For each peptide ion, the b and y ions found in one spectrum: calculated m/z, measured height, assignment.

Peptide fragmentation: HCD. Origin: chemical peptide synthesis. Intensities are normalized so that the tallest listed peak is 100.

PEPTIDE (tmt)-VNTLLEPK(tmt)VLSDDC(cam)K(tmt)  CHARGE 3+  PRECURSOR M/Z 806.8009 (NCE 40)
Mz 536.31 Int 100 (y2)
Mz 657.41 Int 75 (b4)
Mz 899.54 Int 75 (b6)
Mz 770.50 Int 63 (b5)
Mz 760.43 Int 62 (y9²⁺)
Mz 544.33 Int 61 (b3)
Mz 651.33 Int 54 (y3)
Mz 329.24 Int 48 (b1)
Mz 853.39 Int 45 (y5)
Mz 966.48 Int 43 (y6)
Mz 443.28 Int 38 (b2)
Mz 677.43 Int 33 (b8²⁺)
Mz 376.28 Int 32 (y1)
Mz 1065.54 Int 25 (y7)
Mz 766.36 Int 16 (y4)
Mz 726.96 Int 15 (b9²⁺)
Mz 942.05 Int 12 (b13²⁺)
Mz 1519.86 Int 12 (y9)
Mz 881.49 Int 10 (y11²⁺)
Mz 884.53 Int 9 (b12²⁺)
Mz 783.51 Int 7 (b10²⁺)
Mz 824.95 Int 6 (y10²⁺)
Mz 1045.58 Int 6 (y14²⁺)
Mz 711.90 Int 4 (y8²⁺)
Mz 938.04 Int 4 (y12²⁺)
Mz 988.56 Int 3 (y13²⁺)
Mz 996.59 Int 3 (b7)
Mz 1648.90 Int 3 (y10)
Mz 1022.06 Int 2 (b14²⁺)
Mz 1353.85 Int 2 (b8)
Mz 1422.80 Int 2 (y8)

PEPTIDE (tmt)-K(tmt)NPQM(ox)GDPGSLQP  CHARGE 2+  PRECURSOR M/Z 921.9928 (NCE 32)
Mz 623.34 Int 100 (b7²⁺)
Mz 864.46 Int 64 (b12²⁺)
Mz 800.43 Int 31 (b11²⁺)
Mz 743.89 Int 30 (b10²⁺)
Mz 1245.67 Int 19 (b7)
Mz 598.32 Int 17 (y6)
Mz 701.47 Int 15 (b2)
Mz 587.43 Int 9 (b1)
Mz 700.37 Int 8 (b9²⁺)
Mz 926.58 Int 5 (b4)
Mz 244.13 Int 3 (y2)
Mz 116.07 Int 2 (y1)
Mz 671.86 Int 2 (b8²⁺)
Mz 1073.62 Int 2 (b5)
Mz 1599.86 Int 2 (b11)
Mz 565.82 Int 1 (b6²⁺)
Mz 1130.64 Int 1 (b6)
Mz 1399.74 Int 1 (b9)
Mz 1486.77 Int 1 (b10)

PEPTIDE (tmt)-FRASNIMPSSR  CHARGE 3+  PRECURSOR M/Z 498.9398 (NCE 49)
Mz 403.23 Int 100 (b5²⁺)
Mz 175.12 Int 94 (y1)
Mz 446.24 Int 89 (y4)
Mz 805.45 Int 29 (b5)
Mz 377.24 Int 27 (b1)
Mz 577.28 Int 27 (y5)
Mz 349.18 Int 24 (y3)
Mz 267.17 Int 23 (b2²⁺)
Mz 459.77 Int 22 (b6²⁺)
Mz 262.15 Int 18 (y2)
Mz 346.21 Int 12 (b4²⁺)
Mz 690.36 Int 8 (y6)
Mz 223.62 Int 7 (y4²⁺)
Mz 302.69 Int 7 (b3²⁺)
Mz 525.29 Int 7 (b7²⁺)
Mz 962.47 Int 6 (y9)
Mz 691.41 Int 5 (b4)
Mz 804.40 Int 5 (y7)
Mz 918.54 Int 5 (b6)
Mz 533.34 Int 4 (b2)
Mz 604.38 Int 2 (b3)

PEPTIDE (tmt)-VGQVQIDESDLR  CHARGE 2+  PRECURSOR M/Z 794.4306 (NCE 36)
Mz 288.20 Int 100 (y2)
Mz 619.30 Int 23 (y5)
Mz 514.32 Int 19 (b3)
Mz 175.12 Int 17 (y1)
Mz 741.45 Int 16 (b5)
Mz 329.24 Int 15 (b1)
Mz 613.39 Int 14 (b4)
Mz 969.56 Int 12 (b7)
Mz 1300.66 Int 12 (b10)
Mz 1259.62 Int 7 (y11)
Mz 490.26 Int 6 (y4)
Mz 854.53 Int 6 (b6)
Mz 386.26 Int 5 (b2)
Mz 734.33 Int 3 (y6)
Mz 975.47 Int 3 (y8)
Mz 1074.54 Int 3 (y9)
Mz 1098.60 Int 3 (b8)
Mz 847.42 Int 2 (y7)
Mz 1185.63 Int 2 (b9)
Mz 403.23 Int 1 (y3)

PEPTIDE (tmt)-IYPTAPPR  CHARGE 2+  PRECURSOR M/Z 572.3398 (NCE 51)
Mz 343.25 Int 100 (b1)
Mz 506.32 Int 83 (b2)
Mz 175.12 Int 47 (y1)
Mz 369.22 Int 19 (y3)
Mz 704.42 Int 17 (b4)
Mz 638.36 Int 16 (y6)
Mz 272.17 Int 14 (y2)
Mz 440.26 Int 9 (y4)
Mz 541.31 Int 8 (y5)
Mz 775.46 Int 8 (b5)
Mz 801.43 Int 7 (y7)